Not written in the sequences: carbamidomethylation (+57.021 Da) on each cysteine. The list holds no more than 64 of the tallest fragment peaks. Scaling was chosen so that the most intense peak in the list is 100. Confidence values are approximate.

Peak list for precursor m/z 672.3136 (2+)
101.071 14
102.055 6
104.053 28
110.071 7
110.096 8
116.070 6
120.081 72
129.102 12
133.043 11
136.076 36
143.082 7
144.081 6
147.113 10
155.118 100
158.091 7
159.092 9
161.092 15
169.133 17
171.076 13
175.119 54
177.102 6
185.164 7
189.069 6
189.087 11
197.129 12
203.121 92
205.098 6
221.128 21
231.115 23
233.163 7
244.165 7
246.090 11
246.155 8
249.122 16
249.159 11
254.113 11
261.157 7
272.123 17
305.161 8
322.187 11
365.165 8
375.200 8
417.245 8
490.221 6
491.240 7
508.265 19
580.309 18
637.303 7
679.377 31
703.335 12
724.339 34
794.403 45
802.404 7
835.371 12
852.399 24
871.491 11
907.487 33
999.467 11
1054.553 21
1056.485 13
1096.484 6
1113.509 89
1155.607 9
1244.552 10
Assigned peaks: 175.119 (y1) | 322.187 (y2) | 508.265 (y3) | 637.303 (y4) | 724.339 (y5) | 852.399 (y6) | 999.467 (y7) | 1056.485 (y8) | 1113.509 (y9) | 1244.552 (y10) | 231.115 (b2) | 158.091 (y1-NH3) | 305.161 (y2-NH3) | 491.240 (y3-NH3) | 835.371 (y6-NH3) | 1096.484 (y9-NH3) | 203.121 (a2) | 177.102 (int GF-CO) | 189.069 (int MG) | 205.098 (int GF) | 246.090 (int MGG) | 101.071 (immonium Q) | 102.055 (immonium E) | 104.053 (immonium M) | 120.081 (immonium F) | 159.092 (immonium W)
Suggested sequence: VMGGFQSEWFR (near certain)
Mods: none
Elemental formula: C62H86N16O16S
Calculated monoisotopic mass: 1342.6128 Da
Mass error: -0.1 ppm
Explained intensity: 49%
Backbone bonds with an ion: 10 of 10
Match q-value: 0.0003

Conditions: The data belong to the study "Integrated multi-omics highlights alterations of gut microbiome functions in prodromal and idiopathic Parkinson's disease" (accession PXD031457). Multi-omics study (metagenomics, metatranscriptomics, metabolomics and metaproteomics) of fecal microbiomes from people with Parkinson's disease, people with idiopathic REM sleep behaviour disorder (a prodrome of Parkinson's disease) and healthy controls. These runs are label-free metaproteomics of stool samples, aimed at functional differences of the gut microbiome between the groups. Sample details: organism: human gut metagenome; material: feces. For digestion, trypsin was used. Source instrument: Q Exactive HF.